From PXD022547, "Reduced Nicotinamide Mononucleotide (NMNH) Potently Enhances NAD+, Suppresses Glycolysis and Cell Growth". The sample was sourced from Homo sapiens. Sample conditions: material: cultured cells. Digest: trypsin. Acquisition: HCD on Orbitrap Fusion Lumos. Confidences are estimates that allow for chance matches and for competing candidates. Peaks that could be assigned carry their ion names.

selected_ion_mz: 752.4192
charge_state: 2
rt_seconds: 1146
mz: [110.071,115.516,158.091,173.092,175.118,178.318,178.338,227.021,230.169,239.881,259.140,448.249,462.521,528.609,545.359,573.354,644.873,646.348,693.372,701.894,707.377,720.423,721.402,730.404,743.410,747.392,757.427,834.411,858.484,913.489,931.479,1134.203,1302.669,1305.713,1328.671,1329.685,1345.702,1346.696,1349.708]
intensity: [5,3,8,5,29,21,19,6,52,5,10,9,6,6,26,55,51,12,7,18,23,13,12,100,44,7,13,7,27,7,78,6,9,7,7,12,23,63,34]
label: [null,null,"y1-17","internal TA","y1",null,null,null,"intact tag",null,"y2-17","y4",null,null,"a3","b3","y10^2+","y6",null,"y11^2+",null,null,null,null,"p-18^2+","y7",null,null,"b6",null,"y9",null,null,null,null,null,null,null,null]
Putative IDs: {"TNK[+229.1629]PSTPTTATR": 0.99}
Modified residues: a TMT 6/10/11-plex tag on K3 | Theoretical neutral mass: 1502.8256 Da | Intensity explained: 51% | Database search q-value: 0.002 | From protein: Spastin (SPAST, Q9UBP0) | Protein positions: 298-309 | Species: Homo sapiens